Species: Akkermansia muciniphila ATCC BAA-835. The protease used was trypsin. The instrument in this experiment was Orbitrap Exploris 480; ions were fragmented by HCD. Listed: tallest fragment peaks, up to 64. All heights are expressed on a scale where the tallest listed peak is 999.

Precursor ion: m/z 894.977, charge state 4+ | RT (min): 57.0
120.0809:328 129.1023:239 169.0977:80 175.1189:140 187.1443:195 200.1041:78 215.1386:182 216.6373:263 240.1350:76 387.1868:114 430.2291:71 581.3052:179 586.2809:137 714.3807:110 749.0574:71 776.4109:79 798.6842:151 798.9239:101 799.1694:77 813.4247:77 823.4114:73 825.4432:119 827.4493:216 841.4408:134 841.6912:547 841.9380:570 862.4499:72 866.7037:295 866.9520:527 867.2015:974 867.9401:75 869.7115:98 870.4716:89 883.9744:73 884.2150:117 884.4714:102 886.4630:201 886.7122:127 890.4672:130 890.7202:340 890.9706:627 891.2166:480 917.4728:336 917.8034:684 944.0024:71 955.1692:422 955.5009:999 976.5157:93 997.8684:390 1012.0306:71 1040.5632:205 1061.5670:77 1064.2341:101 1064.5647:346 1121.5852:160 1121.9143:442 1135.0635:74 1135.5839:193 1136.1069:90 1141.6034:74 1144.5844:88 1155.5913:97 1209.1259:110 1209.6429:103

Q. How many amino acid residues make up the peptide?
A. Residues: 31.

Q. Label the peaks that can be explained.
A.
y1 175.12
y3++ 216.64
y6 823.41
y9 1064.56
y10++ 581.31
y14++ 813.42
y21+++ 825.44
y23+++ 917.47
y24+++ 955.17
y25+++ 997.87
y26+++ 1040.56
y27+++ 1064.23
y29+++ 1121.59
y29++++ 841.44
y30++++ 866.70
b2 215.14
b4 387.19
b6 586.28
b7 714.38
b8 827.45
b17++ 976.52
b18++ 1012.03
b19++ 1061.57
y10-NH3 1144.58
a2 187.14
p-H2O++++ 890.47
p-NH3++++ 890.72
int. PAA 240.14
Imm-F 120.08
y30++++ isotope 866.95
y30++++ 2nd isotope 867.20
p-NH3++++ isotope 890.97
p-NH3++++ 2nd isotope 891.22
y23+++ isotope 917.80
y24+++ isotope 955.50
y29+++ isotope 1121.91

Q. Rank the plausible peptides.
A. LTGDAQKLFEMVMARFLAVFFPAAVFEDTRR
ID confidence: highly likely, 90%